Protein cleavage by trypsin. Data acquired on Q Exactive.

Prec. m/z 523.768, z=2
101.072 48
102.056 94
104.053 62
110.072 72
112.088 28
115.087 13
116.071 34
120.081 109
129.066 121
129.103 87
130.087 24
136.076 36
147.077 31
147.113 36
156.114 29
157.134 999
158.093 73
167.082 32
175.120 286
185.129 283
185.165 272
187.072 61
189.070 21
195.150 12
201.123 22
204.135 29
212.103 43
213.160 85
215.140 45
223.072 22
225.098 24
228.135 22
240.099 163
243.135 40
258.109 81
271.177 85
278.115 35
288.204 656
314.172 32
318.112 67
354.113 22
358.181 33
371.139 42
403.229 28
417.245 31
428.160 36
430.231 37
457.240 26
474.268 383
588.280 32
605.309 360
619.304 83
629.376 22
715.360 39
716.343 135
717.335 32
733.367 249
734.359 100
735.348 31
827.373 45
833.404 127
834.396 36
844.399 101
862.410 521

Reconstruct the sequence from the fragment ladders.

Precursor m/z 523.768 at 2+ works out to 1045.521 Da neutral mass.

y series (read from the C-terminus; start 19.018, water plus a proton):
y1 175.120: +156.102 = R
y2 288.204: +113.084 = L/I
y3 417.245: +129.041 = E
y4 474.268: +57.023 = G
y5 605.309: +131.041 = M
y6 733.367: +128.058 = Q
y7 862.410: +129.043 = E
MH+ minus the last y ion: 184.12 = a gap that fits A + L/I (order open)

Series: b; read from: N-terminus; start: a proton (1.007):
b2 185.129: +184.122 = a gap that fits A + L/I (order open)
b3 314.172: +129.043 = E

These steps get as far as (184.122 Da)EQMGELR, leaving the gaps open. Each L may be isoleucine.

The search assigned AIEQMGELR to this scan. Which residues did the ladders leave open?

- AI: calculated 184.121, observed 184.122
Whole peptide: calculated 1045.523 Da, measured 1045.521.

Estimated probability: 0.99
Assigned peaks: 101.072 Q immonium, 102.056 E immonium, 104.053 M immonium, 112.088 R-NH3 immonium, 157.134 a2, 158.093 y1-NH3, 175.120 y1, 185.129 b2, 187.072 internal GE, 189.070 internal MG, 215.140 internal IE-CO, 240.099 internal EQ-H2O, 243.135 internal IE, 258.109 internal EQ, 271.177 y2-NH3, 288.204 y2, 314.172 b3, 318.112 internal MGE, 358.181 y6-H2O^2, 417.245 y3, 457.240 y4-NH3, 474.268 y4, 588.280 y5-NH3, 605.309 y5, 715.360 y6-H2O, 716.343 y6-NH3, 733.367 y6, 844.399 y7-H2O, 862.410 y7